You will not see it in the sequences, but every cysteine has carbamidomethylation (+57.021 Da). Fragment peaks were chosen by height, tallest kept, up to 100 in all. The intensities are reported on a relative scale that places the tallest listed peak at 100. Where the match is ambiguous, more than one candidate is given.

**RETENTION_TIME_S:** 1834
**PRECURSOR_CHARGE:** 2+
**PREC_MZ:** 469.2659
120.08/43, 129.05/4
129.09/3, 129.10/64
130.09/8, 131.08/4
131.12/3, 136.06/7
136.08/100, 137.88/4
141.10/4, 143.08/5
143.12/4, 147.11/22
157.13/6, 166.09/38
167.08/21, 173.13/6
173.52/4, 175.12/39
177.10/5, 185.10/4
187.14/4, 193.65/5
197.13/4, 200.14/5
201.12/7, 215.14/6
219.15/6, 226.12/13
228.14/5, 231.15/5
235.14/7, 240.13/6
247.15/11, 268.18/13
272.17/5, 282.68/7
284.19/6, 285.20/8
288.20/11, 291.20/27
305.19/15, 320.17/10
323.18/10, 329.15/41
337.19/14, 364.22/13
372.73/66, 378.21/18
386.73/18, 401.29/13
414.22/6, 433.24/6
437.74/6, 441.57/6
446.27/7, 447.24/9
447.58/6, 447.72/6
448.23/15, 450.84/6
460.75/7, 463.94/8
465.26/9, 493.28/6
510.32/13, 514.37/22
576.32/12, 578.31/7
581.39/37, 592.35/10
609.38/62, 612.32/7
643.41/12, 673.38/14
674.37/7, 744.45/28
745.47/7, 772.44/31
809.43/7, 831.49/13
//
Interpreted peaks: 120.08 is F immonium, 136.08 is Y immonium, 166.09 is y1, 247.15 is b4-NH3++, 268.18 is b2-NH3, 285.20 is b2, 305.19 is b5++, 329.15 is y2, 378.21 is b6-NH3++, 386.73 is b6++, 493.28 is b4-NH3, 510.32 is b4, 581.39 is a5, 592.35 is b5-NH3, 609.38 is b5, 744.45 is a6, 772.44 is b6, 809.43 is y6
Putative peptide: KRPQVYF, 0.95
Precursor mass error: -0.9 ppm
Explained intensity: 43%
Source protein: Receptor expression-enhancing protein 3 (REEP3, Q6NUK4)
Protein positions: 249-255
Protein's organism: Homo sapiens
Precursor neutral mass: 936.517 Da
Order not shown by the fragments: P3-Q4
Likely interfering peptide: RYQKSTELLIR (3+), giving 175.12 is y1, 288.20 is y2, 320.17 is b2, 401.29 is y3, 448.23 is b3, 514.37 is y4, 576.32 is b4, 643.41 is y5, 831.49 is y7

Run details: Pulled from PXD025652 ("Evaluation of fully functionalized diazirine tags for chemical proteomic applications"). The origin of the sample is Homo sapiens. Proteins were subjected to digestion with trypsin. The measurements used Orbitrap Fusion Lumos as the mass spectrometer and HCD for fragmentation.